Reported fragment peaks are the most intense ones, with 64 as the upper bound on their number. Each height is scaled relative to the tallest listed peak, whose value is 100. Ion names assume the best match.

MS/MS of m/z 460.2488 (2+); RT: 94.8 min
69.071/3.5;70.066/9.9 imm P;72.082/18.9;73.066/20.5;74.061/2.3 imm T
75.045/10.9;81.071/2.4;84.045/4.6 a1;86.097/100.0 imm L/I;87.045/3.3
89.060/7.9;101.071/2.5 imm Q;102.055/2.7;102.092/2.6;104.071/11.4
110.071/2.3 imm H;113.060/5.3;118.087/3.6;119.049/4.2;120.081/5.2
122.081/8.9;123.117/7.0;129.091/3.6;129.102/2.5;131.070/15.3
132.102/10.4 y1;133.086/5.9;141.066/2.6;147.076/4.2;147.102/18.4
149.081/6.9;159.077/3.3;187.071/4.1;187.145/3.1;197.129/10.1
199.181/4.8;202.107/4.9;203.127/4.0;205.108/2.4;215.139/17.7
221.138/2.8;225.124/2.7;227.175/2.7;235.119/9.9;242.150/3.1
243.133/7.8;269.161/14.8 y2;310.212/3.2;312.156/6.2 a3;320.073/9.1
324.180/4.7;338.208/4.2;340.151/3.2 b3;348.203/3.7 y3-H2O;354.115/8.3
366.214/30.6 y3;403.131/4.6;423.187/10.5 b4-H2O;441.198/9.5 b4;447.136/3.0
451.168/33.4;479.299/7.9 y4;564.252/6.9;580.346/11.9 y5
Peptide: (-17.03)-QDITLPHL
ID confidence: 99%
Modifications: cyclisation to pyroglutamate on the N-terminus
Molecular formula: C42H66N10O13
Theoretical neutral mass: 918.4811 Da
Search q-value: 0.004
Organism: Homo sapiens
Stretches of unproven order: Q1-I3

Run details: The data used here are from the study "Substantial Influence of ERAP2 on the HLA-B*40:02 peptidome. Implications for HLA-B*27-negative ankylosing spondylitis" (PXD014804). The origin of the sample is Homo sapiens. These peptides were analyzed without prior protease digestion. The measurements used Q Exactive as the mass spectrometer and HCD for fragmentation.